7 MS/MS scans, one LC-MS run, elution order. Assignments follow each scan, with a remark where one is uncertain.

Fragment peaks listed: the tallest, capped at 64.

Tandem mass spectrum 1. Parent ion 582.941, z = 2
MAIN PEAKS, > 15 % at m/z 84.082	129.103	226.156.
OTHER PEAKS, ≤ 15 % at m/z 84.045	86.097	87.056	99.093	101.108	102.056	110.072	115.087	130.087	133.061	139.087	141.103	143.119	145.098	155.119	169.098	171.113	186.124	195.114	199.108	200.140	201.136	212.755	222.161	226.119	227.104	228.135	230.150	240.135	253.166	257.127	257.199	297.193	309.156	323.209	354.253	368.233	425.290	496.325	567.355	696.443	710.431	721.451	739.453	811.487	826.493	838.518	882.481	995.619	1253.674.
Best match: KLLLLLLLLL (prob. 60%)
Ions assigned: 84.082 (imm. K-NH3) | 86.097 (imm. L/I) | 101.108 (a1)

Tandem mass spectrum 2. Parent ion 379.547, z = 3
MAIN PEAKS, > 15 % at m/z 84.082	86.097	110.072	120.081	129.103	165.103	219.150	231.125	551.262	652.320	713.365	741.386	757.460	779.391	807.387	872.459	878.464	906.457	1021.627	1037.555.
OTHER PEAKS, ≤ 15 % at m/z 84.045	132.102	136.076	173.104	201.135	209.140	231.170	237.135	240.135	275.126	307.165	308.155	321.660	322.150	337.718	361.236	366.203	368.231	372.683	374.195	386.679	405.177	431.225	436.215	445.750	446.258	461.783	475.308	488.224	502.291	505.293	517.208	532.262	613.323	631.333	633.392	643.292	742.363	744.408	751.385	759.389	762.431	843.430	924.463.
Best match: VFQEKHHVI (prob. 99%)
Molecular formula: C53H81N15O13; Share of listed intensity explained: 45%; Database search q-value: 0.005; Residues whose order the peaks leave open: none
Ions assigned: 84.045 (imm. E-H2O) | 84.082 (imm. K-NH3) | 86.097 (imm. L/I) | 110.072 (imm. H) | 120.081 (imm. F) | 132.102 (y1) | 219.150 (a2) | 231.170 (y2) | 308.155 (b5-NH3^2) | 368.231 (y3) | 374.195 (int(HHV)) | 405.177 (int(FQE)) | 445.750 (y7^2) | 502.291 (int(KHHV)) | 505.293 (y4) | 532.262 (int(EKHH)) | 633.392 (y5) | 744.408 (y6-H2O) | 751.385 (b6-H2O) | 762.431 (y6) | 878.464 (a7) | 906.457 (b7) | 1037.555 (y8)

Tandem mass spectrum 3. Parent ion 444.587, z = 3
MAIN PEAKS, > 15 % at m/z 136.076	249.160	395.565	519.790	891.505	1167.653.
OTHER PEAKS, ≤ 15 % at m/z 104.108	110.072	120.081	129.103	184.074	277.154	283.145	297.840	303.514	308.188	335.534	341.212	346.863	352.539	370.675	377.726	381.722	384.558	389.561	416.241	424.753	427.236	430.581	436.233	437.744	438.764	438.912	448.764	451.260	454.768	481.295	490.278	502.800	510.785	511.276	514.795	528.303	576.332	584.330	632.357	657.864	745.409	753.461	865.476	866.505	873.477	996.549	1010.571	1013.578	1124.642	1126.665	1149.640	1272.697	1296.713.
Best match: YIHRIGRGGRF (prob. 90%)
Molecular formula: C60H94N22O13; Share of listed intensity explained: 38%; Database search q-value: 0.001; Residues whose order the peaks leave open: Y1-I2, H3-R4, I5-R7, R10-F11
Ions assigned: 110.072 (imm. H) | 120.081 (imm. F) | 136.076 (imm. Y) | 249.160 (a2) | 277.154 (b2) | 352.539 (y9^3) | 381.722 (y7^2) | 436.233 (y4) | 438.912 (p-NH3^3) | 448.764 (b7^2) | 451.260 (y8-NH3^2) | 519.790 (y9-NH3^2) | 528.303 (y9^2) | 576.332 (y10-NH3^2) | 745.409 (y7-NH3) | 1010.571 (b9) | 1149.640 (b10-NH3)

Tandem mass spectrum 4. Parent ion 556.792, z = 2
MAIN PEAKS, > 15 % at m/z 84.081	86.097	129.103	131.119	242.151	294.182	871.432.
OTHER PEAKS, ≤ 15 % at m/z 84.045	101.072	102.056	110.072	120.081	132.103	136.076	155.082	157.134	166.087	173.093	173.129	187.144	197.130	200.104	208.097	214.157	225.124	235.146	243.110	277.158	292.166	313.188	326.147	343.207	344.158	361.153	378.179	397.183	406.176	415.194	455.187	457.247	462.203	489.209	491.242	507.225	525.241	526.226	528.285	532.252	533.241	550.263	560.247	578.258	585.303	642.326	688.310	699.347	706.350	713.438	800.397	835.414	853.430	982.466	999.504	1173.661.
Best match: IQATGGGAYKF (prob. 99%)
Molecular formula: C51H77N13O15; Share of listed intensity explained: 63%; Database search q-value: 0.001; Residues whose order the peaks leave open: none
Ions assigned: 84.045 (imm. Q-NH3) | 84.081 (imm. K-NH3) | 86.097 (imm. L/I) | 101.072 (imm. Q) | 120.081 (imm. F) | 136.076 (imm. Y) | 155.082 (int(AT-H2O)) | 166.087 (y1) | 173.093 (int(AT)) | 200.104 (int(QA)) | 214.157 (a2) | 225.124 (b2-NH3) | 242.151 (b2) | 243.110 (int(GGGA)) | 277.158 (y2-NH3) | 292.166 (int(YK)) | 294.182 (y2) | 313.188 (b3) | 457.247 (y3) | 491.242 (y10-H2O^2) | 528.285 (b6) | 585.303 (b7) | 642.326 (y6) | 699.347 (y7) | 800.397 (y8) | 853.430 (y9-H2O) | 871.432 (y9) | 982.466 (y10-NH3) | 999.504 (y10)

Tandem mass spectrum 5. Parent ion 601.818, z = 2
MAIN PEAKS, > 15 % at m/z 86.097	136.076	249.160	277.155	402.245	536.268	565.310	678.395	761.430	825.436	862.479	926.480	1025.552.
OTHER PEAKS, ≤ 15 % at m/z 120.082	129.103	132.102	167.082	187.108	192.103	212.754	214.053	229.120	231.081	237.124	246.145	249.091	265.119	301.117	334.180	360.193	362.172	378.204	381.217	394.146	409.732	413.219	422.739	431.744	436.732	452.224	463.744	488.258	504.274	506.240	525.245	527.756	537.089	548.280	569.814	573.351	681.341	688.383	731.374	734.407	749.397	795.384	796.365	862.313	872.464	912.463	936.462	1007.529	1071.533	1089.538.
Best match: IYTM(ox)IYRNL (prob. 99%)
Molecular formula: C55H87N13O15S; Share of listed intensity explained: 81%; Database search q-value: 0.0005; Residues whose order the peaks leave open: none
Ions assigned: 86.097 (imm. L/I) | 132.102 (y1) | 136.076 (imm. Y) | 229.120 (y2-NH3) | 231.081 (int(TM(ox)-H2O)) | 237.124 (int(YT-CO)) | 246.145 (y2) | 249.091 (int(TM(ox))) | 249.160 (a2) | 265.119 (int(YT)) | 277.155 (b2) | 360.193 (b3-H2O) | 362.172 (int(TM(ox)I)) | 378.204 (b3) | 381.217 (y6-CH4SO^2) | 402.245 (y3) | 413.219 (y6^2) | 431.744 (y7-CH4SO^2) | 463.744 (y7^2) | 525.245 (b4) | 527.756 (b8-NH3^2) | 536.268 (b8^2) | 548.280 (y4-NH3) | 565.310 (y4) | 569.814 (p-CH4SO^2) | 678.395 (y5) | 761.430 (y6-CH4SO) | 825.436 (y6) | 862.479 (y7-CH4SO) | 926.480 (y7) | 1007.529 (b8-CH4SO) | 1071.533 (b8) | 1089.538 (y8)

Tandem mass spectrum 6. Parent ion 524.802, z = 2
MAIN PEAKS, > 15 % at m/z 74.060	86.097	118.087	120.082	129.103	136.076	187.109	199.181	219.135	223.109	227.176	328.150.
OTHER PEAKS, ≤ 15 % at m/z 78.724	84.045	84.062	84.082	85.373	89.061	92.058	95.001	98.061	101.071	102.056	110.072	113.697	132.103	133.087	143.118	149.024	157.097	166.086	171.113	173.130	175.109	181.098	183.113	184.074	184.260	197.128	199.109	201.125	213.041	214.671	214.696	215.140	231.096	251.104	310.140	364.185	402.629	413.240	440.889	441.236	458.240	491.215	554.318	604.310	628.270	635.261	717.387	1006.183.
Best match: PTEILYLTV (prob. 99%)
Molecular formula: C50H81N9O15; Share of listed intensity explained: 57%; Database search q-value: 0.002; Residues whose order the peaks leave open: P1-T2
Ions assigned: 74.060 (imm. T) | 84.045 (imm. E-H2O) | 86.097 (imm. L/I) | 102.056 (imm. E) | 118.087 (y1) | 136.076 (imm. Y) | 171.113 (a2) | 181.098 (b2-H2O) | 197.128 (int(LT-H2O)) | 199.109 (b2) | 199.181 (int(IL-CO)) | 201.125 (y2-H2O) | 215.140 (int(LT)) | 219.135 (y2) | 227.176 (int(IL)) | 231.096 (int(TE)) | 310.140 (b3-H2O) | 328.150 (b3) | 413.240 (a4) | 441.236 (b4) | 554.318 (b5) | 717.387 (b6)

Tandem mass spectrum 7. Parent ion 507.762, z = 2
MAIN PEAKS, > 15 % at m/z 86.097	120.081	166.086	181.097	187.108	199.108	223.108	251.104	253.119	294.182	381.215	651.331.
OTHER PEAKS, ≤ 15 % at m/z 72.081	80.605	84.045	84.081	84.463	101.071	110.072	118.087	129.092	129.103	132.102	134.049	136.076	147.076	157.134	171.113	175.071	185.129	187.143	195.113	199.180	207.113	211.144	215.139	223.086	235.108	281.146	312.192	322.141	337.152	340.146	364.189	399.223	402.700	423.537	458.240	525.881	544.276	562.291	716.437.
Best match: SYIPTLSSF (prob. 99%)
Molecular formula: C48H71N9O15; Share of listed intensity explained: 80%; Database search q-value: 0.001; Residues whose order the peaks leave open: S1-Y2, P4-T5
Ions assigned: 86.097 (imm. L/I) | 120.081 (imm. F) | 136.076 (imm. Y) | 147.076 (int(SS-CO)) | 166.086 (y1) | 171.113 (int(PT-CO)) | 175.071 (int(SS)) | 181.097 (int(PT-H2O)) | 187.143 (int(TL-CO)) | 199.108 (int(PT)) | 211.144 (int(IP)) | 215.139 (int(TL)) | 223.108 (a2) | 235.108 (y2-H2O) | 251.104 (b2) | 253.119 (y2) | 294.182 (int(IPT-H2O)) | 312.192 (int(IPT)) | 322.141 (y3-H2O) | 340.146 (y3) | 364.189 (b3) | 399.223 (int(PTLS)) | 544.276 (b5-H2O) | 562.291 (b5) | 651.331 (y6)

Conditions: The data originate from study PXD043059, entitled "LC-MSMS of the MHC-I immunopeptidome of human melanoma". Species of origin: Homo sapiens. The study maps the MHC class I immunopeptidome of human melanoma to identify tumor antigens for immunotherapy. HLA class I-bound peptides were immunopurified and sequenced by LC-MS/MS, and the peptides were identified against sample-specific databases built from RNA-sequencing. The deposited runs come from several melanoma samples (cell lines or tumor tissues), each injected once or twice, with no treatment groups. Sample details: extract: MHC class I immunoprecipitated peptides. Digestion enzyme: none used. MS instrument: orbitrap.